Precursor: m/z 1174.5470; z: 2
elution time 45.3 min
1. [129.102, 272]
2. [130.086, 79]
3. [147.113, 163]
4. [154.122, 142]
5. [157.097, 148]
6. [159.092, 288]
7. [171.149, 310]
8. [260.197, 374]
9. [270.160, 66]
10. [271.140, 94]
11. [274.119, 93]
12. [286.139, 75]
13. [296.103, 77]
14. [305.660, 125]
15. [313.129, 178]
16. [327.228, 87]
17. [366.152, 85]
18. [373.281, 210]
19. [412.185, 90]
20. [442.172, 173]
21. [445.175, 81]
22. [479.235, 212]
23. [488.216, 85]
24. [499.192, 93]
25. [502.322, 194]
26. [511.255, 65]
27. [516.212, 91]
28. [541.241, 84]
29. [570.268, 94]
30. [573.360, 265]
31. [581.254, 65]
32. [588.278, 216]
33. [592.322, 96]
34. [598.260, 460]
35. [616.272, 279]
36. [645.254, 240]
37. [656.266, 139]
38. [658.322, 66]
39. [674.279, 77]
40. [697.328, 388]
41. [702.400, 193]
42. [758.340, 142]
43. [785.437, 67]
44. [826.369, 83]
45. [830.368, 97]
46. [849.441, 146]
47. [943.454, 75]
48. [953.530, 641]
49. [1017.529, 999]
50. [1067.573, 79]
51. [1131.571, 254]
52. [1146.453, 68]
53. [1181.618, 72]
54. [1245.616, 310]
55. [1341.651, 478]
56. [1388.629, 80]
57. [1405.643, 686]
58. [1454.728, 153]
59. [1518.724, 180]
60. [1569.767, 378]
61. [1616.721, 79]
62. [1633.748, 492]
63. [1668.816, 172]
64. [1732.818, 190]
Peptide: GVEGSWVDIC[Carbamidomethyl]NNPAM[Oxidation]EAEILK - 99%
PTMs: carbamidomethylation on C10 and oxidation on M15 | Theoretical neutral mass: 2347.0824 Da | Precursor error: -1.3 ppm | Share of listed intensity explained: 79% | Organism: Mus musculus | Order taken from the database: G1-V2, G4-W6, P13-A14
Explained peaks:
* 147.113 = y1 +K
* 260.197 = y2 +L
* 373.281 = y3 +I
* 502.322 = y4 +E
* 573.360 = y5 +A
* 702.400 = y6 +E
* 849.441 = y7 +M[Oxidation]
* 1017.529 = y9 +PA
* 1131.571 = y10 +N
* 1245.616 = y11 +N
* 1405.643 = y12 +C[Carbamidomethyl]
* 1518.724 = y13 +I
* 1633.748 = y14 +D
* 1732.818 = y15 +V
* 157.097 = b2 +GV
* 286.139 = b3 +E
* 616.272 = b6 +GSW
* 830.368 = b8 +VD
* 943.454 = b9 +I
* 130.086 = y1-NH3
* 785.437 = y7-CH4SO
* 953.530 = y9-CH4SO
* 1067.573 = y10-CH4SO
* 1181.618 = y11-CH4SO
* 1341.651 = y12-CH4SO
* 1388.629 = y12-NH3
* 1454.728 = y13-CH4SO
* 1569.767 = y14-CH4SO
* 1616.721 = y14-NH3
* 1668.816 = y15-CH4SO
* 412.185 = b5-H2O
* 598.260 = b6-H2O
* 697.328 = b7-H2O
* 129.102 = a2
* 588.278 = a6
* 274.119 = int SW
* 445.175 = int PAM[Oxidation]E
* 488.216 = int SWVD
* 516.212 = int PAM[Oxidation]EA
* 645.254 = int PAM[Oxidation]EAE
* 159.092 = imm W

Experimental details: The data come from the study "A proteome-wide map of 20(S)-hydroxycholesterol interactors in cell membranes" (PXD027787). Biological source: Mus musculus. A biotinylated, photoreactive chemoproteomics probe mimicking the osteogenic oxysterol 20(S)-hydroxycholesterol was used to map its protein interactors in membranes of living mouse fibroblasts. Probe pulldowns with competition by 20(S)-hydroxycholesterol and related sterols were quantified by TMT multiplexing or label-free analysis. Recorded for this sample: strain: NIH3T3; material: cell lysate; extract: biotinylated 20(S)-hydroxycholesterol probe pulldown. The proteins underwent trypsin digestion. Spectra were acquired by HCD fragmentation.